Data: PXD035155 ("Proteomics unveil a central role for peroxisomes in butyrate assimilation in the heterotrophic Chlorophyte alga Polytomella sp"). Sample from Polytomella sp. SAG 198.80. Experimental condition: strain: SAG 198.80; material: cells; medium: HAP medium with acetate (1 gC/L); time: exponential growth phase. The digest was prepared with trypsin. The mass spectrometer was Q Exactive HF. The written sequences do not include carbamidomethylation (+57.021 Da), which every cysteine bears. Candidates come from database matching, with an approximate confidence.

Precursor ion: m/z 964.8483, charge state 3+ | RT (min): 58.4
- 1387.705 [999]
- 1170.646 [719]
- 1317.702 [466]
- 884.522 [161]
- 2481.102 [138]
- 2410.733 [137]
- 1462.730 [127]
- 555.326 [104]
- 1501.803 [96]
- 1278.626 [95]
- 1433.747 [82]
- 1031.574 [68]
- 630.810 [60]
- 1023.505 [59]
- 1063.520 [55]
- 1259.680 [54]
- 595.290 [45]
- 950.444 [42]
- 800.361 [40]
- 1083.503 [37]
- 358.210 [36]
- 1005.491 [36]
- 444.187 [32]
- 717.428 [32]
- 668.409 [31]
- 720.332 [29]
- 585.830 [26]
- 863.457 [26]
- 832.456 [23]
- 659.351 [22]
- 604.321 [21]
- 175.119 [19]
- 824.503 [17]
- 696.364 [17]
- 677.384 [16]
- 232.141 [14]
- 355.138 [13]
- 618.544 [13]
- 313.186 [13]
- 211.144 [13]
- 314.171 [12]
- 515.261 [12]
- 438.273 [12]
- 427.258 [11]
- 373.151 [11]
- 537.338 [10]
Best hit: VVLQQHASCPSALAIFPLQDLTALSGR, high
PTMs: only the fixed ones
Monoisotopic mass: 2891.5327 Da
Precursor mass error: -3.3 ppm
Source protein: 4-alpha-glucanotransferase (PPAR00522_LOCUS19892, A0A7S0YUS5)
Measured neutral mass: 2891.523 Da
Order not shown by the fragments: V1-S8, P10-A12, P17-Q19, L21-S25
Fragment assignments: {"y11": 1170.646, "y12": 1317.702, "b14": 1462.730, "b12": 1278.626, "b12-H2O++": 630.810, "b9": 1023.505, "b11-H2O++": 595.290, "internal IFP": 358.210, "b9-H2O": 1005.491, "y7": 717.428, "y11++": 585.830, "b8": 863.457, "y8": 832.456, "y12++": 659.351, "y1": 175.119, "b13++": 696.364, "y2": 232.141, "internal PL": 211.144}